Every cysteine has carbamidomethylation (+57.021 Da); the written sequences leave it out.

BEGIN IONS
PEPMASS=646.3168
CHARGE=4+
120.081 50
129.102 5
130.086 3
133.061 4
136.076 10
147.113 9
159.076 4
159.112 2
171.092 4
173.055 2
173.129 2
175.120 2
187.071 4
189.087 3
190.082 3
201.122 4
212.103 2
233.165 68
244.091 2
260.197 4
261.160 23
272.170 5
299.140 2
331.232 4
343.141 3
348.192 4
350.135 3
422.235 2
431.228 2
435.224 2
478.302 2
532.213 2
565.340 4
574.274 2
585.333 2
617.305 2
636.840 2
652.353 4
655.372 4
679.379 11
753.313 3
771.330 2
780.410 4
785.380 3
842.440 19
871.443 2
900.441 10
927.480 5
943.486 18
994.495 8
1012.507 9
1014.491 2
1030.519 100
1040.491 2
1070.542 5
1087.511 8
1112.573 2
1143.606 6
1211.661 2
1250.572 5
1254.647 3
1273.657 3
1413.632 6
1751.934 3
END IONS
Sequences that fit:
- ISRVEAEDLGVYYCFQGSHVPR	99%
Elemental formula: C114H172N32O35S | Error: -0.1 ppm | Share of listed intensity explained: 24% | Bonds covered: 12 of 21 | From protein: If kappa light chain (Igkc, A2NHM3) | Location: 80-101 | Species: Mus musculus
Assignments:
m/z 120.081: imm(F)
m/z 136.076: imm(Y)
m/z 173.129: a2
m/z 175.120: y1
m/z 201.122: b2
m/z 272.170: y2
m/z 585.333: b5
m/z 652.353: y6
m/z 780.410: y7
m/z 900.441: b8
m/z 927.480: y8
m/z 1070.542: b10
m/z 1087.511: y9
m/z 1250.572: y10
m/z 1413.632: y11

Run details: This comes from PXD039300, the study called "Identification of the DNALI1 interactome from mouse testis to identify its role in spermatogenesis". Source species: Mus musculus. Sample details: material: testis; genotype: Dnali1 knockout; treatment: anti-DNALI1 immunoprecipitation; extract: anti-DNALI1 immunoprecipitate; method: Orbitrap Fusion HCD DDA. The proteins underwent trypsin digestion. Where isotope peaks gave a fragment's charge, it was converted to its singly charged m/z.